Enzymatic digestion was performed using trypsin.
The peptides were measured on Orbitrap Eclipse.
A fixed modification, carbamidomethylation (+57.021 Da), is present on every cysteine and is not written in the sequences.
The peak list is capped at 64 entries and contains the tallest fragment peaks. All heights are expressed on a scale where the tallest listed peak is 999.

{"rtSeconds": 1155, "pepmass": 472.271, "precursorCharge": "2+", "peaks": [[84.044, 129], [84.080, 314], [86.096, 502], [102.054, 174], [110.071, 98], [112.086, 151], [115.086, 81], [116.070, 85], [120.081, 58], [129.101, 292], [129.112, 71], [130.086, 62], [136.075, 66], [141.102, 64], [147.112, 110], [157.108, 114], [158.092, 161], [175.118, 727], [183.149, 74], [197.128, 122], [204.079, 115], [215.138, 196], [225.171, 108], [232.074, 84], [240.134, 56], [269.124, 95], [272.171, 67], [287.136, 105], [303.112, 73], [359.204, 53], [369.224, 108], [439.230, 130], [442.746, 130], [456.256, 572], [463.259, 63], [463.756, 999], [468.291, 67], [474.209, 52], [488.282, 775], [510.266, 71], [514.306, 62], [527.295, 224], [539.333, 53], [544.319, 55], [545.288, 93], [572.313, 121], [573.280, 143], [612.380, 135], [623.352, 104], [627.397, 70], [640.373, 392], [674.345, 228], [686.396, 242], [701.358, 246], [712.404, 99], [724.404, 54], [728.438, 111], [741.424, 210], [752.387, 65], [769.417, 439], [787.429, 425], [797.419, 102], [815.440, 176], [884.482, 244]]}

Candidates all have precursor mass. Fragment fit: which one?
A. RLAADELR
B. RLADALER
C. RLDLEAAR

Option B, RLADALER.

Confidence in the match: 99%
Fragment assignments: immonium E-H2O at 84.04; immonium L/I at 86.10; immonium E at 102.05; immonium R-NH3 at 112.09; a1 at 129.11; y1-H2O at 157.11; y1-NH3 at 158.09; y1 at 175.12; y2-NH3 at 287.14; b4-NH3 at 439.23; b4 at 456.26; prec-H2O++ at 463.26; prec-NH3++ at 463.76; y4 at 488.28; b5-NH3 at 510.27; b5 at 527.30; a6 at 612.38; b6-NH3 at 623.35; b6 at 640.37; y6 at 674.35; a7 at 741.42; b7-NH3 at 752.39; b7 at 769.42; y7 at 787.43